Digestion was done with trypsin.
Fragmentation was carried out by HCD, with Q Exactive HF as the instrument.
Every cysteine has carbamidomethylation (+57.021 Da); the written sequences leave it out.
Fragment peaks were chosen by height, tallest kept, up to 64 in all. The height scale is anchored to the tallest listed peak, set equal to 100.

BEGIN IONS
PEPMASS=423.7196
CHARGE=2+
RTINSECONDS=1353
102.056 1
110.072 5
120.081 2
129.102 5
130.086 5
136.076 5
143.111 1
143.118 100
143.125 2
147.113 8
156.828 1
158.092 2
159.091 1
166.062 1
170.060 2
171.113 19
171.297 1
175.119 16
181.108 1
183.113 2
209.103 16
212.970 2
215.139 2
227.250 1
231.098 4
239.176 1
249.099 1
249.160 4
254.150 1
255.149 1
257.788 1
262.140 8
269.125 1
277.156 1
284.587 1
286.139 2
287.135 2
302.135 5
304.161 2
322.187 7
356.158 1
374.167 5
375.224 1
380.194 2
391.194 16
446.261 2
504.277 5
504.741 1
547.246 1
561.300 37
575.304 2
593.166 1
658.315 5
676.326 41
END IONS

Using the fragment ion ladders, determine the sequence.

Precursor (2+) at m/z 423.7196: neutral mass 845.425 Da.

Here is the y series, read from the C-terminus and starting from water plus a proton (19.018):
y1 175.119: +156.101 = R
y2 304.161: +129.042 = E
y3 391.194: +87.033 = S
y4 504.277: +113.083 = L/I
y5 561.300: +57.023 = G
y6 676.326: +115.026 = D
Gap from the last y ion to MH+: 170.11 = a mass that would fit A + V, or G + L/I

b ions in order from the N-terminus, measured from a proton (1.007):
b2 171.113: +170.106 = a mass that would fit A + V, or G + L/I
b3 286.139: +115.026 = D

What the steps support is <170.106>DGLSER; they leave the rest open. Any L could be I.

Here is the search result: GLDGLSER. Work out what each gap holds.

170.106: GL, 170.106 by calculation
Total: 845.424 Da calculated, 845.425 Da from the precursor.

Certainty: confident, 99%
Marked peaks: 143.118 -> a2, 676.326 -> y6, 561.300 -> y5, 171.113 -> b2, 391.194 -> y3, 175.119 -> y1, 374.167 -> y3-NH3, 504.277 -> y4, 658.315 -> y6-H2O, 286.139 -> b3, 158.092 -> y1-NH3, 287.135 -> y2-NH3, 304.161 -> y2, 102.056 -> imm(E)